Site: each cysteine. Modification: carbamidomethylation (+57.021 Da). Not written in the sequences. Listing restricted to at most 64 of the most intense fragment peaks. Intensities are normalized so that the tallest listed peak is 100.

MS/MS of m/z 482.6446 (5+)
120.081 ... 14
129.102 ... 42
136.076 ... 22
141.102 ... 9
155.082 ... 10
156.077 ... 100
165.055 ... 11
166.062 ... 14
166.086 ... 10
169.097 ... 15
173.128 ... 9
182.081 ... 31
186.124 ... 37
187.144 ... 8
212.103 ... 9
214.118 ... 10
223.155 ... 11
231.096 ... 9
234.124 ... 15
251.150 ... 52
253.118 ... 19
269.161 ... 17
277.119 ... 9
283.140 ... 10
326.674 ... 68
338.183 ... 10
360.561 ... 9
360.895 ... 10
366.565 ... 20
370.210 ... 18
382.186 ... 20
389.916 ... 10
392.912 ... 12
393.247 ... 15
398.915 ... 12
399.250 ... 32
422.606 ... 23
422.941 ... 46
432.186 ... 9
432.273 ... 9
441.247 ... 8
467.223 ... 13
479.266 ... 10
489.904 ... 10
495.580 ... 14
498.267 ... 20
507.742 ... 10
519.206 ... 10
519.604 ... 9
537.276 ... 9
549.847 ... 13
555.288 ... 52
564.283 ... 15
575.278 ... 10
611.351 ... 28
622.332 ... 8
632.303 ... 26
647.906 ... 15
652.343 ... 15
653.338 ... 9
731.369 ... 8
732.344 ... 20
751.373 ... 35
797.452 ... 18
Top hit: LHSEQHPGQLKDNVSSPGGATIH
Confidence in the match: 99%
Mods: none | Elemental formula: C102H161N33O35 | Theoretical neutral mass: 2408.1833 Da | Explained intensity: 39% | From protein: Pyrroline-5-carboxylate reductase 1, mitochondrial (PYCR1, P32322) | Location: 218-240 | Neutral mass: 2408.187 Da | Residues whose order the peaks leave open: L1-H2, Q5-H6, P7-Q9, K11-N13, V14-S16
Peaks accounted for:
- y1, 156.077
- y2, 269.161
- y3, 370.210
- y4, 441.247
- y5, 498.267
- y6, 555.288
- y7, 652.343
- y7^2, 326.674
- b2, 251.150
- b3, 338.183
- b4, 467.223
- b6, 732.344
- b9^2, 507.742
- b10^2, 564.283
- b13^3, 495.580
- y6-H2O, 537.276
- a2, 223.155
- int(PGG), 212.103
- int(PGQ), 283.140

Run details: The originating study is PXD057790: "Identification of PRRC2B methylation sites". The sample material stems from Homo sapiens. Sample details: strain: HEK 293T; extract: chymotrypsin digest. The peptides result from digestion with chymotrypsin. The measurements used Q Exactive as the mass spectrometer and HCD for fragmentation.